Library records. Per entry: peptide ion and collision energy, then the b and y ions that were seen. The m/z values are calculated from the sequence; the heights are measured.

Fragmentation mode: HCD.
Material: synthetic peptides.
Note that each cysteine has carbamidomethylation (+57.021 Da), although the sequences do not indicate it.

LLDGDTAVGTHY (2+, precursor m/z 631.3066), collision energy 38
182.081 ... 9% [y1]; 227.175 ... 16% [b2]; 319.140 ... 100% [y2]; 420.188 ... 18% [y3]; 477.209 ... 62% [y4]; 576.278 ... 35% [y5]
647.315 ... 19% [y6]; 748.362 ... 18% [y7]; 863.389 ... 7% [y8]; 920.411 ... 17% [y9]; 1035.438 ... 49% [y10]; 1148.522 ... 4% [y11]

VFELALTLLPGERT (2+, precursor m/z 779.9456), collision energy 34
120.066 ... 1% [y1]; 247.144 ... 46% [b2]; 276.167 ... 8% [y2]; 376.187 ... 40% [b3]; 462.231 ... 5% [y4]; 489.271 ... 9% [b4]
559.283 ... 100% [y5]; 672.367 ... 50% [y6]; 774.440 ... 3% [b7]; 785.452 ... 42% [y7]; 886.499 ... 66% [y8]; 999.583 ... 53% [y9]
1070.620 ... 45% [y10]; 1183.704 ... 17% [y11]; 1312.747 ... 14% [y12]; 1459.816 ... 2% [y13]

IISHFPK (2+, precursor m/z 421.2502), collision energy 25
147.113 ... 3% [y1]; 227.175 ... 16% [b2]; 244.166 ... 9% [y2]; 308.166 ... 7% [y5 2+]; 364.708 ... 16% [y6 2+]; 391.234 ... 12% [y3]
451.266 ... 2% [b4]; 528.293 ... 4% [y4]; 598.335 ... 4% [b5]; 615.325 ... 100% [y5]; 728.409 ... 35% [y6]

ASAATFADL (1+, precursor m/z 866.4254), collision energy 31
132.102 ... 26% [y1]; 159.076 ... 36% [b2]; 230.114 ... 79% [b3]; 247.129 ... 81% [y2]; 301.151 ... 100% [b4]; 318.166 ... 24% [y3]
402.198 ... 83% [b5]; 465.234 ... 36% [y4]; 549.267 ... 67% [b6]; 620.304 ... 33% [b7]; 735.331 ... 29% [b8]

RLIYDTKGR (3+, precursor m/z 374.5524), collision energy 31
175.119 ... 31% [y1]; 180.621 ... 12% [y3 2+]; 231.145 ... 99% [y4 2+]; 232.140 ... 100% [y2]; 270.192 ... 24% [b2]; 288.659 ... 3% [y5 2+]
360.235 ... 57% [y3]; 370.190 ... 2% [y6 2+]; 383.277 ... 70% [b3]; 461.283 ... 38% [y4]; 474.269 ... 1% [b8 2+]; 546.340 ... 21% [b4]
576.310 ... 27% [y5]; 661.367 ... 89% [b5]; 739.373 ... 7% [y6]; 762.414 ... 2% [b6]; 852.457 ... 2% [y7]